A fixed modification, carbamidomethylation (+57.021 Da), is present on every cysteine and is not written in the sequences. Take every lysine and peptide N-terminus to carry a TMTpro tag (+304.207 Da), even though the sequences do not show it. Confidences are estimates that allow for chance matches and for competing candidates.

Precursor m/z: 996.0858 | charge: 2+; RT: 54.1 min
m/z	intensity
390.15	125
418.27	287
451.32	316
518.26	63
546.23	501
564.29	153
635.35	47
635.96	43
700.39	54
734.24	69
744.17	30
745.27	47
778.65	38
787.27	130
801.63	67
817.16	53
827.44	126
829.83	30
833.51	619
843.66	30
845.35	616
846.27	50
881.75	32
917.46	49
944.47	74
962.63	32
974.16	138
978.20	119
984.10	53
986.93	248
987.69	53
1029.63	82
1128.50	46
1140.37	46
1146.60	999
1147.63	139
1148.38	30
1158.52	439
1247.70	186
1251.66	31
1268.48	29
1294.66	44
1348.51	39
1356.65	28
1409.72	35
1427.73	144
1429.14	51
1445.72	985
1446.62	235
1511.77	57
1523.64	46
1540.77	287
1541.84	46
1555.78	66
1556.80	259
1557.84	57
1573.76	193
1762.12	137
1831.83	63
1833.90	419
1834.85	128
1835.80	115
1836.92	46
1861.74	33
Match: IQPTTPSEPTAIK (confidence 0.99)
Mods: only the fixed ones | Chemical formula: C77[13C]14H153N17[15N]4O27 | Calculated monoisotopic mass: 1990.1596 Da | Precursor error: -1.3 ppm | Matched intensity: 77% | Cleavages seen: 9 of 12 | Species: Homo sapiens | Precursor neutral mass: 1990.157 Da
Peak labels:
m/z 1146.60: y8
m/z 1445.72: y11
m/z 833.51: y5
m/z 845.35: b5
m/z 546.23: b2
m/z 1158.52: b8
m/z 451.32: y1
m/z 1540.77: b12
m/z 418.27: b1
m/z 1556.80: y12-NH3
m/z 986.93: precursor-H2O++
m/z 1446.62: y11 isotope
m/z 1573.76: y12
m/z 1247.70: y9
m/z 564.29: y2
m/z 1427.73: b11
m/z 1147.63: y8 isotope
m/z 787.27: y12++
m/z 827.44: b5-H2O
m/z 390.15: a1
m/z 1029.63: b7
m/z 944.47: y6-H2O
m/z 1555.78: y12-H2O
m/z 518.26: a2
m/z 1557.84: y12-NH3 isotope
m/z 846.27: b5 isotope
m/z 635.35: y3
m/z 1128.50: y8-H2O
m/z 1541.84: b12 isotope
m/z 1409.72: b11-H2O
m/z 962.63: y6
m/z 1356.65: b10

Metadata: The sample comes from Homo sapiens. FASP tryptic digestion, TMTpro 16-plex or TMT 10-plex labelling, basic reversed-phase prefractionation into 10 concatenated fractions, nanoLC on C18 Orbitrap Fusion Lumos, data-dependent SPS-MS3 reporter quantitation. The enzyme used for digestion was trypsin. Acquisition: CID on Orbitrap Fusion Lumos. Fragment masses are of low resolution, good to about 0.5 m/z.